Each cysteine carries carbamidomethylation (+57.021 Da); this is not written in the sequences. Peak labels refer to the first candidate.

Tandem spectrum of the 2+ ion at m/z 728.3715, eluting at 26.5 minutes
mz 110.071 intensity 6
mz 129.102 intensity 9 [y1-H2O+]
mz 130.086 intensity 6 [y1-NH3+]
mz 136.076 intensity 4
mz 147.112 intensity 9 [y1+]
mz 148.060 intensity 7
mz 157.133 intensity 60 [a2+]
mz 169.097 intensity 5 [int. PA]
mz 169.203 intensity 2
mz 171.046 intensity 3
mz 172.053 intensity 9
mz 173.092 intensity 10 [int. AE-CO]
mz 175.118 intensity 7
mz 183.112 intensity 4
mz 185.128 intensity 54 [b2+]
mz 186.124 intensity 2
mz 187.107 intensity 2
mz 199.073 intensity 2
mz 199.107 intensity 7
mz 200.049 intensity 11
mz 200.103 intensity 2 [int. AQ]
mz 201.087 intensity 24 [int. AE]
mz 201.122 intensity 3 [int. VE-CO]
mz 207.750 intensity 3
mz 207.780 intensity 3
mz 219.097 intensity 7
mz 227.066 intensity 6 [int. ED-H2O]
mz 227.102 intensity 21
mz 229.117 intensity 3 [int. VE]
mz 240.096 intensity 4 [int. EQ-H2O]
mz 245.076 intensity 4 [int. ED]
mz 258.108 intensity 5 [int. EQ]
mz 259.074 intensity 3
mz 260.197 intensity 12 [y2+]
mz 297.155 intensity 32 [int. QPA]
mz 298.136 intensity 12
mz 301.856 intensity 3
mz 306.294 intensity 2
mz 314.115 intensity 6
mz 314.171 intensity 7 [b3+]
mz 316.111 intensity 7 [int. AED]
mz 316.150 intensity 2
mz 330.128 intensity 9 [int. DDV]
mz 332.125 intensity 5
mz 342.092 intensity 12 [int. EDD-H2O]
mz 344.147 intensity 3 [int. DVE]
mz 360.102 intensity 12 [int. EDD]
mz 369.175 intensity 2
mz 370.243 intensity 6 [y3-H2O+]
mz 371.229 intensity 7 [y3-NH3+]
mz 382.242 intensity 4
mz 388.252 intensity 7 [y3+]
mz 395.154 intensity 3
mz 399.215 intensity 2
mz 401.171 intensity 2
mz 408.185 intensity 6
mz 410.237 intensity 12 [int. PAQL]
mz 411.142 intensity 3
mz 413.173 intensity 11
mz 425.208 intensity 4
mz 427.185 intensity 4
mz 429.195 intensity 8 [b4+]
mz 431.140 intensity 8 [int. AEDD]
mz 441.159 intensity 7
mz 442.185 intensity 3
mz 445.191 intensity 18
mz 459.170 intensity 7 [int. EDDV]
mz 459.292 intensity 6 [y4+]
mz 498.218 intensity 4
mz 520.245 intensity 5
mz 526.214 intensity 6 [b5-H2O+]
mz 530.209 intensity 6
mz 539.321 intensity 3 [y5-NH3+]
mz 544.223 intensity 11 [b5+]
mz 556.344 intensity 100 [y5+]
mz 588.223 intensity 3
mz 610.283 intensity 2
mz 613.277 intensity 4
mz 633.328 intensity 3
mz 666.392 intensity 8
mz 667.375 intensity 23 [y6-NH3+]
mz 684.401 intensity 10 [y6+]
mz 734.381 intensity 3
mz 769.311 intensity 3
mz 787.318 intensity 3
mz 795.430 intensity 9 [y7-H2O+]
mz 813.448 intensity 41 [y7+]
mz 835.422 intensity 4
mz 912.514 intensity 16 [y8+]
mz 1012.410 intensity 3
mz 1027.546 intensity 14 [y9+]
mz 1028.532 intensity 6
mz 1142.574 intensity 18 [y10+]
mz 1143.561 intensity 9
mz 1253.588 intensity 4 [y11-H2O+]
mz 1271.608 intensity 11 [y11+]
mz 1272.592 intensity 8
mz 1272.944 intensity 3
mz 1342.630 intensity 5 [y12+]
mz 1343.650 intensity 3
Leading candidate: LAEDDVEQPAQLK
Conf.: almost certain, 99%
Elemental formula: C62H102N16O24; Calculated monoisotopic mass: 1454.7253 Da; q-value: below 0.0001; Measured neutral mass: 1454.728 Da; Order not shown by the fragments: none

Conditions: Digestion was done with trypsin. Fragmentation: HCD; instrument: Q Exactive.